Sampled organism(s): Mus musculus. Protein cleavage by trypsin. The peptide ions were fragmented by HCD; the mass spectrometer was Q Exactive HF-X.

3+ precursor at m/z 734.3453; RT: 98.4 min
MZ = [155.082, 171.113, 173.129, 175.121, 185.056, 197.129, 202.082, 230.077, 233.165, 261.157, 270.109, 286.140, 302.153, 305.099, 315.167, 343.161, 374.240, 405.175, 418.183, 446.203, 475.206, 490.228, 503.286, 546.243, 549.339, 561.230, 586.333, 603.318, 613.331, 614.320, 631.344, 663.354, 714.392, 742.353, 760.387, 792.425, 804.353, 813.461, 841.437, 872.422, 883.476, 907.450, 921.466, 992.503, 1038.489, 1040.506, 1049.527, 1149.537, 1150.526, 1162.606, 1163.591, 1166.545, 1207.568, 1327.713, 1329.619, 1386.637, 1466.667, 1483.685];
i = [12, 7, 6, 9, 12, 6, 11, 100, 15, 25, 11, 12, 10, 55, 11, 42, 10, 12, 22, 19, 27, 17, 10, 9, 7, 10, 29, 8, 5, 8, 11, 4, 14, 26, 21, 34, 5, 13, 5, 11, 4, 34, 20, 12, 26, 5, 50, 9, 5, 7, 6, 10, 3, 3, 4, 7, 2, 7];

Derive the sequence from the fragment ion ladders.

Precursor m/z 734.3453 at 3+ works out to 2200.014 Da neutral mass.

For the y series, read from the C-terminus and start from water plus a proton (19.018):
y2 261.157: +242.139 = a gap that fits E + L/I, or K + N (order open)
y3 374.240: +113.083 = L/I
y4 503.286: +129.046 = E
y5 631.344: +128.058 = Q
y6 760.387: +129.043 = E
y7 907.450: +147.063 = F
y8 1038.489: +131.039 = M
y9 1166.545: +128.056 = Q
y10 1329.619: +163.074 = Y
y11 1386.637: +57.018 = G
y12 1483.685: +97.048 = P
Gap from the last y ion to MH+: 717.34 = a gap (residues unknown)

Reading from the N-terminal end, the b series starts at a proton (1.007):
b2 230.077: +229.070 = a gap that fits D + N (order open)
b3 343.161: +113.084 = L/I
b4 490.228: +147.067 = F
b5 603.318: +113.090 = L/I
b? 872.422: +269.104 = a gap (residues unknown)

b 603.318 plus y 1483.685 differs from the neutral mass plus two protons by 115.03 = D

What the steps support is [gap 229.070]LFLDPGYQMFEQEL[gap 242.139]; they leave the rest open. Mass does not tell L from I, so L stands for either.

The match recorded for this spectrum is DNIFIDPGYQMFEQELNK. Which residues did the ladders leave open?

DN weighs 229.070, for the gap of 229.070.
NK weighs 242.138, for the gap of 242.139.
Calculated mass 2200.015 Da; observed 2200.014 Da.

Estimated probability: 0.99
Assignments: 155.082 int(PG) | 202.082 a2 | 230.077 b2 | 261.157 y2 | 270.109 int(DPG) | 315.167 a3 | 343.161 b3 | 374.240 y3 | 405.175 int(FEQ) | 446.203 int(PGYQ) | 490.228 b4 | 503.286 y4 | 603.318 b5 | 613.331 y5-H2O | 614.320 y5-NH3 | 631.344 y5 | 742.353 y12^2 | 760.387 y6 | 872.422 b8 | 907.450 y7 | 1038.489 y8 | 1149.537 y9-NH3 | 1166.545 y9 | 1329.619 y10 | 1386.637 y11 | 1466.667 y12-NH3 | 1483.685 y12